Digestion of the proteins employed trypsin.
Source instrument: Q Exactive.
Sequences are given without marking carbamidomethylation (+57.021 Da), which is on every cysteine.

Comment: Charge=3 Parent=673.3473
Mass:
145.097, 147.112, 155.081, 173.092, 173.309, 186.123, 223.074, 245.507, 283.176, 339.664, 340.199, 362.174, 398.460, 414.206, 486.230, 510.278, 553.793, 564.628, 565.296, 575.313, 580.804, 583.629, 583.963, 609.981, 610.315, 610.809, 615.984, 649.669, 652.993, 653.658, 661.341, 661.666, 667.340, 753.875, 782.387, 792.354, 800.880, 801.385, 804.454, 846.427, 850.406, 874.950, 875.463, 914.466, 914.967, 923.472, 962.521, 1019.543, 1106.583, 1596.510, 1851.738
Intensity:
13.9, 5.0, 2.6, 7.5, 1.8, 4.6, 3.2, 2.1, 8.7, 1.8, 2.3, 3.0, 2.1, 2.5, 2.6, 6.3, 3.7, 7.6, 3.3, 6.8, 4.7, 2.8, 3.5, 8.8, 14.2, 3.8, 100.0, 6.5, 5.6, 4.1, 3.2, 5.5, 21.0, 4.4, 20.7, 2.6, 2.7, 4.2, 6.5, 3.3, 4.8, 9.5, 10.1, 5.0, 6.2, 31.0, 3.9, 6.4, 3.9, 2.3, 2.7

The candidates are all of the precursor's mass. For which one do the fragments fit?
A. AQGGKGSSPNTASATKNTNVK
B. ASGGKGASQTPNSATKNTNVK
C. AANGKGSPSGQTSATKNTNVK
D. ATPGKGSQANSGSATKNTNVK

It's D: ATPGKGSQANSGSATKNTNVK.

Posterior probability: 99%
Fragment ions:
147.112 y1 +K
575.313 y5
804.454 y7 +TK
962.521 y9 +SA
1019.543 y10 +G
510.278 y10^2
1106.583 y11 +S
553.793 y11^2
610.809 y12^2 +N
753.875 y15^2 +SQA
782.387 y16^2 +G
846.427 y17^2 +K
874.950 y18^2 +G
583.629 y18^3
923.472 y19^2 +P
615.984 y19^3
649.669 y20^3 +T
173.092 b2 +AT
914.466 y19-H2O^2
914.967 y19-NH3^2
155.081 b2-H2O
145.097 a2
667.340 parent-H2O^3
186.123 internal GK
283.176 internal PGK
340.199 internal PGKG
583.963 y18^3 isotope